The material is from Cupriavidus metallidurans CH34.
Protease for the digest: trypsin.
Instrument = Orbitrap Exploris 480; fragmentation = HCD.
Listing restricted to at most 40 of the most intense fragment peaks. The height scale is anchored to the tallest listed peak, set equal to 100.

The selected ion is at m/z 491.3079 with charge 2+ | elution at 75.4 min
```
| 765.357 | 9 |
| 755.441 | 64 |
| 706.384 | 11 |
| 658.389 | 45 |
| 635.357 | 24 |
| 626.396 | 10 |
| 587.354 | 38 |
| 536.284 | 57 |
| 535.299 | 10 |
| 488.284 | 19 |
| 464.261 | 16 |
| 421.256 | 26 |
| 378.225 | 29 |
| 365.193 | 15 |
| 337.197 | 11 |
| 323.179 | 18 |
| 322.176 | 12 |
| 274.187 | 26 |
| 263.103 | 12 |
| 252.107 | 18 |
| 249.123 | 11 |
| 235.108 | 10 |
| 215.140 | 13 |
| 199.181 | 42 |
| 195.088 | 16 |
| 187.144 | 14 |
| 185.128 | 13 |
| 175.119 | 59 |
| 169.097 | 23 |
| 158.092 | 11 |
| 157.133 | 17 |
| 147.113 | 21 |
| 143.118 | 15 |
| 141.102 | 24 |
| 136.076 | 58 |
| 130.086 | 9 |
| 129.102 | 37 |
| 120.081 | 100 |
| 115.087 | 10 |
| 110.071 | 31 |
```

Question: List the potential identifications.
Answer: IIPAVEALR
Assignment confidence: near certain, 99%
Other possibilities: none found

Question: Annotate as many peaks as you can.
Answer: y1+ = 175.119, y4+ = 488.284, y5+ = 587.354, y6+ = 658.389, y7+ = 755.441, y7++ = 378.225, y1-NH3+ = 158.092, a2+ = 199.181
Further peaks fit a co-eluting peptide: GHGLVADDAVDFVR, charge 3, m/z 490.92; its peaks: b2+ = 195.088, b3+ = 252.107, y2+ = 274.187, b4+ = 365.193, y3+ = 421.256, b5+ = 464.261, b6+ = 535.299, y4+ = 536.284, y5+ = 635.357, y6+ = 706.384, b8+ = 765.357